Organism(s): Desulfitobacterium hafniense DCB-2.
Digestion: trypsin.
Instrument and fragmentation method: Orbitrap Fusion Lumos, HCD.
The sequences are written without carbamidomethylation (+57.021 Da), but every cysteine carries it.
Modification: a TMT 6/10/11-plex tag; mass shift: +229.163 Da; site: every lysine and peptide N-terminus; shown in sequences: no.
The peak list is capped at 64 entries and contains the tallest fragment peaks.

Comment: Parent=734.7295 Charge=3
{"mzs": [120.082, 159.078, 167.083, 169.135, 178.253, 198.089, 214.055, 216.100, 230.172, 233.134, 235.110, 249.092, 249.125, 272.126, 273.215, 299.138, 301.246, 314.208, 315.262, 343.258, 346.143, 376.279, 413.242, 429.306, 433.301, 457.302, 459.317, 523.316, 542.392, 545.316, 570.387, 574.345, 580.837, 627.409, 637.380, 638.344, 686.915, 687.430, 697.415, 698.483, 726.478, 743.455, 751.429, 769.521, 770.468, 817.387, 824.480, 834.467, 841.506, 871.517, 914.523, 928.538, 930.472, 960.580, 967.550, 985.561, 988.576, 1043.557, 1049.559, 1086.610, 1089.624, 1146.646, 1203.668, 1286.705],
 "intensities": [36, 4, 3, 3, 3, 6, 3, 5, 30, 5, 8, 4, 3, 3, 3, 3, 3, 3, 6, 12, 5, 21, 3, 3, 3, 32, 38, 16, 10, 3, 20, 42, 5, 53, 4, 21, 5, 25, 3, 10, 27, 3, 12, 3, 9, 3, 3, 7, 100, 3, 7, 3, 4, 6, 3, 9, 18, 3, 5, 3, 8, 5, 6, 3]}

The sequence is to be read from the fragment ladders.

Precursor neutral mass is 2201.167 Da (m/z 734.7295, charge state 3+).

y fragments, read from the C-terminus, starting with one water and one proton (19.018):
y1 376.279: +357.261 = K(+229.16)
y2 523.316: +147.037 = M(+15.99)
y3 638.344: +115.028 = D
y4 751.429: +113.085 = L/I
Last y ion to whole peptide (MH+): 1450.74 = a gap, not read here

In the b series, reading runs from the N-terminus and begins at a proton (1.007):
b1 343.258: +342.251 = L/I with the terminal +229.16
b2 457.302: +114.044 = N
b3 570.387: +113.085 = L/I
b4 627.409: +57.022 = G
b5 726.478: +99.069 = V
b6 841.506: +115.028 = D
b7 988.576: +147.070 = F
b8 1089.624: +101.048 = T
b9 1146.646: +57.022 = G
b10 1203.668: +57.022 = G

The complement of y 751.429 lies 248.08 from b 1203.668: a gap (could be M(+15.99) + T, in either order)

The steps fix LNLGVDFTGG[248.08 Da]LDM[Oxidation]K, where a mass stands for residues that they leave open. Any L could be I.

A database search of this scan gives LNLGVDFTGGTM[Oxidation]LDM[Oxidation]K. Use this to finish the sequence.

TM[Oxidation] accounts for the 248.08 gap (calc. 248.083).
Peptide mass: 2201.148 Da (calculated).

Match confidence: very strong, 99%
Peaks accounted for: F immonium (120.082), int(TG) (159.078), int(TGG-H2O) (198.089), int(TGG) (216.100), whole tag (230.172), int(TM[Oxidation]) (249.092), int(FT) (249.125), int(GVD) (272.126), a1 (315.262), b1 (343.258), y1 (376.279), a2 (429.306), b2 (457.302), y2-CH4SO (459.317), y2 (523.316), a3 (542.392), b3 (570.387), y3-CH4SO (574.345), b4 (627.409), y3 (638.344), y4-CH4SO (687.430), a5 (698.483), b5 (726.478), y4 (751.429), b6-NH3 (824.480), y5-CH4SO (834.467), b6 (841.506), y15++ (930.472), a7 (960.580), b7 (988.576), y8-CH4SO (1049.559), b8 (1089.624), b9 (1146.646), b10 (1203.668), b11-H2O (1286.705)